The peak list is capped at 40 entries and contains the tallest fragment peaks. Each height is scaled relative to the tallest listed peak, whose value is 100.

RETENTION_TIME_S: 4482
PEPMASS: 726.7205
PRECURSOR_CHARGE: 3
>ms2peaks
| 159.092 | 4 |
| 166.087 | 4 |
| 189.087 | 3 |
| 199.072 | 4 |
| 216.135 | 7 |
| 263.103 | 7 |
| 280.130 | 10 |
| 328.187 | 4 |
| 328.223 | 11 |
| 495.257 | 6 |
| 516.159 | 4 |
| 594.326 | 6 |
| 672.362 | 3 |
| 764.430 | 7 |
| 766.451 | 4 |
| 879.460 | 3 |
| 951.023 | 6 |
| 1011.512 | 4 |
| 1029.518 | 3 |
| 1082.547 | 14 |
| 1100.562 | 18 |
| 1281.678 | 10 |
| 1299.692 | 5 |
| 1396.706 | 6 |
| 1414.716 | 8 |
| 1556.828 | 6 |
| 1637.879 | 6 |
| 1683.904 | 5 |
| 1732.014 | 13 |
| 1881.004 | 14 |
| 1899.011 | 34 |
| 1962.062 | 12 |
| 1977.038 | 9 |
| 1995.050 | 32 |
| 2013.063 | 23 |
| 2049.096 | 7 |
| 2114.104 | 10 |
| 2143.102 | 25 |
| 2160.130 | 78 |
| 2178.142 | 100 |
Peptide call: ESDDSILRLAKADGIVSKNF
Est. probability: 0.99
Modifications: none
Calculated monoisotopic mass: 2177.1328 Da
Bond coverage: 12 of 19
From protein: Small ribosomal subunit protein eS21 (RPS21, P63220)
Taxon: Homo sapiens
Neutral mass: 2177.140 Da
Assignments: 166.09 [y1] | 189.09 [a2] | 199.07 [b2-H2O] | 216.14 [internal SK] | 263.10 [y2-NH3] | 280.13 [y2] | 495.26 [y4] | 516.16 [b5-H2O] | 594.33 [y5] | 764.43 [y7] | 766.45 [y14^2+] | 879.46 [y8] | 1011.51 [b9-H2O] | 1029.52 [b9] | 1082.55 [b10-H2O] | 1100.56 [b10] | 1281.68 [b12-H2O] | 1299.69 [b12] | 1396.71 [b13-H2O] | 1414.72 [b13] | 1683.90 [b16] | 1732.01 [y16] | 1881.00 [b18-H2O] | 1899.01 [b18] | 1962.06 [y18] | 1995.05 [b19-H2O] | 2013.06 [b19] | 2049.10 [y19] | 2178.14 [prec]

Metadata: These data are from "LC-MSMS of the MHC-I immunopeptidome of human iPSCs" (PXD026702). Sample organism: Homo sapiens. The study profiles MHC class I-presented peptides of human induced pluripotent stem cells to find pluripotency-associated peptides that could serve as shared tumor-specific antigens. Three iPSC lines were analysed either untreated or after interferon gamma treatment to raise MHC-I levels, each in two technical injections. These are peptides measured without any protease digest. Tandem mass spectra were obtained on Q Exactive HF.